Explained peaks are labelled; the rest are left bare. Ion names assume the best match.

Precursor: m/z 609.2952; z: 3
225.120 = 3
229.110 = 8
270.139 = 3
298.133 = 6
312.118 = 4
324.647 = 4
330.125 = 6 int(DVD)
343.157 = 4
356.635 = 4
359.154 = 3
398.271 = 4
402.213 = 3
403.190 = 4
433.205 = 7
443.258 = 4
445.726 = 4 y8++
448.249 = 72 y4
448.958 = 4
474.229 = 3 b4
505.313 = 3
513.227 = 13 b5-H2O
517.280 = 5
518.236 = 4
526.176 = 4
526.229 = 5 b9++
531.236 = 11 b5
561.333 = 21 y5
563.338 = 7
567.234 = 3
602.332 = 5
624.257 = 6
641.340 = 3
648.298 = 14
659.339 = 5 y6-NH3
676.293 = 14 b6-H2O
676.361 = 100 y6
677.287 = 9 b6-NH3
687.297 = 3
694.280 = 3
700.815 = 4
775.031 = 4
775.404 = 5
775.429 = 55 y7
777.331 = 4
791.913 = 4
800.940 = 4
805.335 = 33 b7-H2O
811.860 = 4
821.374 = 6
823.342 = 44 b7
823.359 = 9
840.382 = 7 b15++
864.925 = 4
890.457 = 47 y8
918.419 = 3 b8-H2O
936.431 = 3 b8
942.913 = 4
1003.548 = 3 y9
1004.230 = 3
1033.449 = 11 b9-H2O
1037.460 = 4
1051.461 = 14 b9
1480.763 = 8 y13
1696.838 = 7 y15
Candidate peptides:
* ETDKGYELDVDLPGFK	99%
Modified residues: none | Molecular formula: C82H124N18O29 | Calculated mass: 1824.8782 Da | Precursor error: -7.9 ppm | Backbone bonds with an ion: 11 of 15 | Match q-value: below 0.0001

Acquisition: Protease: trypsin.